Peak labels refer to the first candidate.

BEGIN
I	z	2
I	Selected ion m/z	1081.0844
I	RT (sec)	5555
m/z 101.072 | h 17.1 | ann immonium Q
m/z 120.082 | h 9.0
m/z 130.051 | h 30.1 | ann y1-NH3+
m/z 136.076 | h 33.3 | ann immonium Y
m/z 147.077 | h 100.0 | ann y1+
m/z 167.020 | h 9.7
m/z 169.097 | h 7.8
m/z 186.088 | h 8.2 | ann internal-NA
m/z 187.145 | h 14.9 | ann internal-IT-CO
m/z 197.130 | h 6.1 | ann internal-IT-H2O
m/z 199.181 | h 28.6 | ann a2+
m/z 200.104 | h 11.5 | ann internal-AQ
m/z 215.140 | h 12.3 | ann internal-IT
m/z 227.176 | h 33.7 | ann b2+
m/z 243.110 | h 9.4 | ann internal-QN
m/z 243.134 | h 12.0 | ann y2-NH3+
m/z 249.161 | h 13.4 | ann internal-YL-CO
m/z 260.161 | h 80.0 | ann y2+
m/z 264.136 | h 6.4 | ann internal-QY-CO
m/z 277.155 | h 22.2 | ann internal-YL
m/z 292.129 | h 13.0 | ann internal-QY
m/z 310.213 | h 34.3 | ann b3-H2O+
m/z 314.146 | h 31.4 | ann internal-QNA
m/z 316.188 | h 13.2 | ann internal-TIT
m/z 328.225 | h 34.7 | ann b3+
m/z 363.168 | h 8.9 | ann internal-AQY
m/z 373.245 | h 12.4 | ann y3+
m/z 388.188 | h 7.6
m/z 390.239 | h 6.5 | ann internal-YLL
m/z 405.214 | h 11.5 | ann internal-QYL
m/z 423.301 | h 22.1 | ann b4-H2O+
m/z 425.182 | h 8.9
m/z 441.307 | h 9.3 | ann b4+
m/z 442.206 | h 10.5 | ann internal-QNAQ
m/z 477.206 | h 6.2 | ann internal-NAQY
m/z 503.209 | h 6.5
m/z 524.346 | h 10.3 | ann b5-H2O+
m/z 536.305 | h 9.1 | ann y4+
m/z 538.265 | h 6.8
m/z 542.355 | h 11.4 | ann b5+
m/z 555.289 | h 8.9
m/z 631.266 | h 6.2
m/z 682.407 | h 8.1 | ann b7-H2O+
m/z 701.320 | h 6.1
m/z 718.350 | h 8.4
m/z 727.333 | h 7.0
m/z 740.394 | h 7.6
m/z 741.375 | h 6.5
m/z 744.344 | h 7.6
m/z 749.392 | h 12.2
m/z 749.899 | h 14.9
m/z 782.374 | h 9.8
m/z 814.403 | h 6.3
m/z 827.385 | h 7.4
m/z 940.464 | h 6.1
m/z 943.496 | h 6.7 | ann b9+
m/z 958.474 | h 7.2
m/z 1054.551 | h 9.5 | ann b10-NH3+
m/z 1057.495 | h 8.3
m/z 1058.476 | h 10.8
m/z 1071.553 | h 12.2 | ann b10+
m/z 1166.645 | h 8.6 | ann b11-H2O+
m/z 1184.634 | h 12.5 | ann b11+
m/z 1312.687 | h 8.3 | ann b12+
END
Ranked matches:
  IITITGTQDQIQNAQYLLQ, 0.99
Modifications: none | Chemical formula: C95H157N25O32 | Calculated mass: 2160.1426 Da | Precursor mass error: +5.4 ppm | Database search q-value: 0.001 | Species: Homo sapiens | Peptide ends: one end was not made by the enzyme | Order not shown by the fragments: G6-D9, N13-Q15

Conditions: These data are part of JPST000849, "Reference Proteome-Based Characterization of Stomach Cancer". The sample was prepared from Homo sapiens. Sample conditions: strain: SNU-16; material: cells; health: stomach cancer; fraction: fraction 6. Proteins were cut into peptides with trypsin. The instrument in this experiment was Q Exactive; ions were fragmented by HCD.